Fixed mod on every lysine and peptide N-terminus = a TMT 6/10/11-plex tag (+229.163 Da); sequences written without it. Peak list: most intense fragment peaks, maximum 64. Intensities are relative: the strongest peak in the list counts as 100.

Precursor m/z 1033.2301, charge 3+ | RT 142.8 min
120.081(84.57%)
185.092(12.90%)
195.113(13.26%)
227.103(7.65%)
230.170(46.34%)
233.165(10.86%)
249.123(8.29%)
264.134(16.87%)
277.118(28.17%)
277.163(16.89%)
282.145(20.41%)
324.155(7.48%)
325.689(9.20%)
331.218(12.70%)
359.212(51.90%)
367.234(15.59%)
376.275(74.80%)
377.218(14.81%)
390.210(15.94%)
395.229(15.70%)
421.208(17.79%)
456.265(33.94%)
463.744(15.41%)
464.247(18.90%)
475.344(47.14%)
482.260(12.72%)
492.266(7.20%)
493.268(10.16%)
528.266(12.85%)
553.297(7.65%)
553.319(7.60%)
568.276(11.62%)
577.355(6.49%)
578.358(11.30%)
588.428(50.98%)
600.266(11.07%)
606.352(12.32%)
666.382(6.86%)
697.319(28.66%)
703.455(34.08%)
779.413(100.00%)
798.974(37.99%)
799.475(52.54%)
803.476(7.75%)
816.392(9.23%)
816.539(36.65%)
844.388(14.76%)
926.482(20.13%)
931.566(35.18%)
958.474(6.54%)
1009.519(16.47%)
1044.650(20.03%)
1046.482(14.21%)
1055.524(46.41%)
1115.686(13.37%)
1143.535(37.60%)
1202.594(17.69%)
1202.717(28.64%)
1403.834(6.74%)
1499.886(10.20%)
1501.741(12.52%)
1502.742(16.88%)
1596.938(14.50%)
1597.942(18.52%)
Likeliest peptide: EPPPEFEFIADPPSISALDLDIVK (secure, 99%)
Modifications: only the fixed ones
Calculated monoisotopic mass: 3096.6677 Da
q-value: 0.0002
Protein match: Splicing factor 3A subunit 1 (Sf3a1, Q9VEP9)
Residues: 130-153
What each peak is:
- 120.081: immonium F
- 185.092: internal PS
- 195.113: internal PP
- 227.103: internal PE
- 230.170: tag ion
- 249.123: internal EF-CO
- 264.134: internal PPS-H2O
- 277.118: internal EF
- 282.145: internal PPS
- 324.155: internal PPE
- 331.218: a1
- 359.212: b1
- 376.275: y1
- 395.229: internal PPSI
- 421.208: internal PPPE
- 456.265: b2
- 475.344: y2
- 482.260: internal PPSIS
- 553.297: internal PPSISA
- 553.319: b3
- 568.276: internal PPPEF
- 588.428: y3
- 600.266: internal PPEFE
- 697.319: internal PPPEFE
- 703.455: y4
- 779.413: b5
- 798.974: y13^2
- 799.475: y13^2 13C
- 816.539: y5
- 926.482: b6
- 931.566: y6
- 1044.650: y7
- 1055.524: b7
- 1115.686: y8
- 1202.594: b8
- 1202.717: y9
- 1499.886: y12
- 1501.741: b11
- 1502.742: b11 13C
- 1596.938: y13
- 1597.942: y13 13C

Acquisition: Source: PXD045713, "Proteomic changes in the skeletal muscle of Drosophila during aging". Sample: Drosophila melanogaster. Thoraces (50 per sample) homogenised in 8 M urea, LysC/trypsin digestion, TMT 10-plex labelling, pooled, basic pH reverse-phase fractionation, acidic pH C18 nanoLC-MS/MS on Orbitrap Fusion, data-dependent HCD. Conditions of this sample: run type: fraction series; strain: w1118; material: thorax (skeletal muscle), male; mixed conditions: age 1 week and 8 weeks; fraction: 14. The proteins had been digested by trypsin. Note that the data were acquired on Orbitrap Fusion with HCD fragmentation.